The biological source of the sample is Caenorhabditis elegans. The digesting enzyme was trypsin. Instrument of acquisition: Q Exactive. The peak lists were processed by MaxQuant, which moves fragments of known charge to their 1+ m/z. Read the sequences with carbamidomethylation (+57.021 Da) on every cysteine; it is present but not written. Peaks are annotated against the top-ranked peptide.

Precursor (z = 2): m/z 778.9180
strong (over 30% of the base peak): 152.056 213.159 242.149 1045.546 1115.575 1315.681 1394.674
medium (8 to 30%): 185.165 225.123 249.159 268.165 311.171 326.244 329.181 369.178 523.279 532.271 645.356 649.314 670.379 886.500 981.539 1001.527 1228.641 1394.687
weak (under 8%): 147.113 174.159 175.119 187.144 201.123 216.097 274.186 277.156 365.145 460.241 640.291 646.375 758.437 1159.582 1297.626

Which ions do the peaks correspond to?
* 175.119 = y1+
* 225.123 = b2-NH3+
* 242.149 = b2+
* 274.186 = y2+
* 311.171 = b3-H2O+
* 329.181 = b3+
* 532.271 = y4+
* 645.356 = y5+
* 758.437 = y6+
* 886.500 = y7+
* 1001.527 = y8+
* 1115.575 = y9+
* 1228.641 = y10+
* 1315.681 = y11+

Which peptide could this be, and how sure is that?
IQSLNDQLIQ[Deamidated]EVR, 95%

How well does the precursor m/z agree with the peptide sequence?
Theory gives m/z 778.9176; the error is then +0.6 ppm.

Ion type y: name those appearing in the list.
y1, y2, y4, y5, y6, y7, y8, y9, y10 and y11.